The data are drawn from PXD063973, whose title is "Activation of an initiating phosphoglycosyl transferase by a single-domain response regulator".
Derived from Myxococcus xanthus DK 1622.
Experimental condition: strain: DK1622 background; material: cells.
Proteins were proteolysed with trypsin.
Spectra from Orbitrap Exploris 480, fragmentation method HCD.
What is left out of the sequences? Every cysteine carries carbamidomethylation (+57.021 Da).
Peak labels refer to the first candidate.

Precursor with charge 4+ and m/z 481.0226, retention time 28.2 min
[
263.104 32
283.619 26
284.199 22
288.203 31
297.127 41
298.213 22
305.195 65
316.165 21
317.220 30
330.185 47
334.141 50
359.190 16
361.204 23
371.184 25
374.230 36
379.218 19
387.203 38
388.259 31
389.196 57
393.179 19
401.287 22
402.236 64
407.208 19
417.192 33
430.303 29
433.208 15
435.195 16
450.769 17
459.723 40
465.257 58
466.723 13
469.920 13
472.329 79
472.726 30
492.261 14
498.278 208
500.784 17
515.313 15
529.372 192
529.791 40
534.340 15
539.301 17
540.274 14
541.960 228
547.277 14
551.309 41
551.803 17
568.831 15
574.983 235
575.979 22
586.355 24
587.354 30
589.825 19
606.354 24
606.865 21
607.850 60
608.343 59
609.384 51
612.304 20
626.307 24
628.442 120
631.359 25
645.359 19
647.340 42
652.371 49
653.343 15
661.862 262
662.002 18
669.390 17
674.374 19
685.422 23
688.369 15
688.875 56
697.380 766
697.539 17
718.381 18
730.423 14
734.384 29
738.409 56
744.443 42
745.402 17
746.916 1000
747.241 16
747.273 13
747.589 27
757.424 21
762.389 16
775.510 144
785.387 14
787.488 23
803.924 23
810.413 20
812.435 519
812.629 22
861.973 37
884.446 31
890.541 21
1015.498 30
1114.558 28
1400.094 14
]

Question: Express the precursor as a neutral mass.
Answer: Subtract 1.00728 from the m/z and multiply the result by 4: 1920.061 Da.

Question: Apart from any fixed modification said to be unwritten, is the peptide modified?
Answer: No modification to report.

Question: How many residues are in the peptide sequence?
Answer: 17 residues in total.

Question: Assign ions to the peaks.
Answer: 288.203 = y2+, 401.287 = y3+, 472.329 = y4+, 609.384 = y5+, 305.195 = y5++, 568.831 = y9++, 661.862 = y11++, 697.380 = y12++, 465.257 = y12+++, 746.916 = y13++, 498.278 = y13+++, 812.435 = y14++, 541.960 = y14+++, 861.973 = y15++, 574.983 = y15+++, 298.213 = b3+, 361.204 = y6-NH3++, 653.343 = y11-NH3++, 738.409 = y13-NH3++, 803.924 = y14-NH3++, 330.185 = internal VVM

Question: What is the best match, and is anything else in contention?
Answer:
* VVVMVAGEREIEHAILR [firm, 99%]

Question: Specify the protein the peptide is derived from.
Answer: General secretory system II protein E, N-terminal domain protein (MXAN_1090, Q1DDC3), residues 127 to 143.

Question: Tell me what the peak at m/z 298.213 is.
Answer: Ion: b3+. m/z: 298.213. Corresponds to the first 3 residues (VVV), charge 1+.